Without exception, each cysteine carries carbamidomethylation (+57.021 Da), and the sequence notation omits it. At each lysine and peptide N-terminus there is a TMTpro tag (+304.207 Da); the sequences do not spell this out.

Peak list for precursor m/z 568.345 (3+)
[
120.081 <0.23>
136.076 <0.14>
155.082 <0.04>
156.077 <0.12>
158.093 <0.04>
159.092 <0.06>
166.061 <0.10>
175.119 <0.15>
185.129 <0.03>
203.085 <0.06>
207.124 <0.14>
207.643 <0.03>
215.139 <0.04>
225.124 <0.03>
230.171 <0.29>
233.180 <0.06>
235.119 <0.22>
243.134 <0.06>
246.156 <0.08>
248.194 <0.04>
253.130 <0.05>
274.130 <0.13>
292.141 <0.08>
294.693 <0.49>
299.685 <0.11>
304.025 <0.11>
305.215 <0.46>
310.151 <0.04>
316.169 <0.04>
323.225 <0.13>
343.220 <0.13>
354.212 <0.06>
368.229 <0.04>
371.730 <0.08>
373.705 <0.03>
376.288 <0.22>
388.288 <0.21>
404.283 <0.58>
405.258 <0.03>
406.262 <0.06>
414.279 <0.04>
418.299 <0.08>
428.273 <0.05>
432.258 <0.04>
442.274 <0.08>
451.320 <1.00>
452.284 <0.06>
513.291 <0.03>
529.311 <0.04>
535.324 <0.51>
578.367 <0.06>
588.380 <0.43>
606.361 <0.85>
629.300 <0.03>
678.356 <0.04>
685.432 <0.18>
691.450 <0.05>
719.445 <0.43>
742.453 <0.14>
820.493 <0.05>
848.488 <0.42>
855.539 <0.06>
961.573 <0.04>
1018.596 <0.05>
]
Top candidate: VMALELGPHK
Match confidence: confident
Modified residues: only the fixed ones | Chemical formula: C65[13C]14H133N15[15N]4O19S | Matched intensity: 72% | Protein: L-xylulose reductase (Dcxr, Q920P0) | Location: 162-171 | Taxon: Rattus norvegicus | Measured neutral mass: 1702.013 Da | Order not fixed by the main ion series: none
Ions assigned: 451.32 = y1, 588.38 = y2, 294.69 = y2++, 685.43 = y3, 343.22 = y3++, 742.45 = y4, 371.73 = y4++, 855.54 = y5, 428.27 = y5++, 404.28 = b1, 535.32 = b2, 606.36 = b3, 719.45 = b4, 848.49 = b5, 961.57 = b6, 1018.60 = b7, 376.29 = a1, 578.37 = a3, 691.45 = a4, 820.49 = a5, 155.08 = internal GP, 185.13 = internal AL, 203.09 = internal MA, 207.12 = internal PH-CO, 215.14 = internal LE-CO, 225.12 = internal LE-H2O, 235.12 = internal PH, 243.13 = internal LE, 292.14 = internal GPH, 316.17 = internal MAL, 305.22 = cleaved tag

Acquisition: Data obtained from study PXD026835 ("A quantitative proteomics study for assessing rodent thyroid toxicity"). The sample was obtained from Rattus norvegicus. Experimental condition: strain: Wistar (RjHan:WI), male; material: liver; fraction: 1. The proteins underwent trypsin digestion. Spectra from Q Exactive HF, fragmentation method HCD.